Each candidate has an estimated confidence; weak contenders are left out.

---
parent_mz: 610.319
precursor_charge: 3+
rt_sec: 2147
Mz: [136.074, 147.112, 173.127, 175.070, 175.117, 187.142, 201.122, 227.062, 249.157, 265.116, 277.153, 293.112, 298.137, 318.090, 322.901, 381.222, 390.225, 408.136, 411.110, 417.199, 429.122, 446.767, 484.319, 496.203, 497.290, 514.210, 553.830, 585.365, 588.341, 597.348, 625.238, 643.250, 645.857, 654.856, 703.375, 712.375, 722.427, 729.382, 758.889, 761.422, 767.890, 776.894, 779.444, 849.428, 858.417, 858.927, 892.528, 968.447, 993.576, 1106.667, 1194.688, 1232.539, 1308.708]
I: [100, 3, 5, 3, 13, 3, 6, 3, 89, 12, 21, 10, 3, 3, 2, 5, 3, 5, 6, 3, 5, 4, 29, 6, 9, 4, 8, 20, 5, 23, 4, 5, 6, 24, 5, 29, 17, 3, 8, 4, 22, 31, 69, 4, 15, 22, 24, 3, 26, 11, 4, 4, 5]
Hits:
#1 IYEDN[Deamidated]SLTIGHTPLVR (high, 99%)
Modifications: deamidation on N5
Explained intensity: 87%
Cleavages seen: 13 of 15
Neutral mass: 1827.935 Da
Order taken from the database: P13-V15
Fragment assignments:
mz,ion
175.117,y1
484.319,y4
585.365,y5
722.427,y6
779.444,y7
390.225,y7++
892.528,y8
446.767,y8++
993.576,y9
497.290,y9++
1106.667,y10
553.830,y10++
597.348,y11++
1308.708,y12
654.856,y12++
712.375,y13++
776.894,y14++
858.417,y15++
277.153,b2
381.222,y7-H2O++
588.341,y11-H2O++
645.857,y12-H2O++
703.375,y13-H2O++
767.890,y14-H2O++
849.428,y15-H2O++
249.157,a2
173.127,SL-CO internal
201.122,SL internal
265.116,YE-CO internal
293.112,YE internal
318.090,DN[Deamidated]S internal
408.136,YED internal
136.074,imm. Y

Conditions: Peptides were produced with trypsin as the protease. Run on Orbitrap Exploris 480, fragmented with HCD.